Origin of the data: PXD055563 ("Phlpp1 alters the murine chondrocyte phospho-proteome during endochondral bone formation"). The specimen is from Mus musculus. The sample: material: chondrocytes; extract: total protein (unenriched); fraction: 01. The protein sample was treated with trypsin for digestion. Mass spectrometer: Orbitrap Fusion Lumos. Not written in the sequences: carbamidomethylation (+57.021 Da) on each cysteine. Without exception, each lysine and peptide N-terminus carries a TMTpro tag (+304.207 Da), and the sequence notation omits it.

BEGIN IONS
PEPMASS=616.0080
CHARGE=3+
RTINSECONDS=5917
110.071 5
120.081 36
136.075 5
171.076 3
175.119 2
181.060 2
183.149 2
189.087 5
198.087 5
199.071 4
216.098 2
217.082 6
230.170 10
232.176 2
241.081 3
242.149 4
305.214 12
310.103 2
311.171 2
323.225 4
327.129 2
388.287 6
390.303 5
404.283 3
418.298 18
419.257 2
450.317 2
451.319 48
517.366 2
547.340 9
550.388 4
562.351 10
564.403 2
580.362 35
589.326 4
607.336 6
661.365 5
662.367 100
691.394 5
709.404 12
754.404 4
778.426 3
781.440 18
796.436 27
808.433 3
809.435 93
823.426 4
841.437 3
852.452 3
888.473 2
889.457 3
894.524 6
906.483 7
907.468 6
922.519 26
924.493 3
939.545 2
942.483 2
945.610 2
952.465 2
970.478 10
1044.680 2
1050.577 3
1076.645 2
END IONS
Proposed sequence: IEDFLQSEEK, probability 0.99
PTMs: only the fixed ones; Formula: C70[13C]14H134N14[15N]4O27; Calculated monoisotopic mass: 1845.0017 Da; Error: +0.3 ppm; Explained intensity: 80%; Cleavages seen: 9 of 9; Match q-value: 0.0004; Source protein: Poly(A)-specific ribonuclease PARN (Parn, Q8VDG3); Position in protein: 181-190; Neutral mass: 1845.002 Da; Residues the ladder does not order: none
Annotated peaks:
ion	m/z
imm. F	120.081
int(SE-CO)	189.087
int(QS-H2O)	198.087
int(SE-H2O)	199.071
int(QS)	216.098
int(SE)	217.082
int(LQ)	242.149
whole tag	305.214
a1	390.303
b1	418.298
y1	451.319
b2	547.340
y2-H2O	562.351
y2	580.362
b3	662.367
y3-H2O	691.394
y3	709.404
y4-H2O	778.426
a4	781.440
y4	796.436
b4	809.435
a5	894.524
y5-H2O	906.483
y5-NH3	907.468
b5	922.519
y5	924.493
b6	1050.577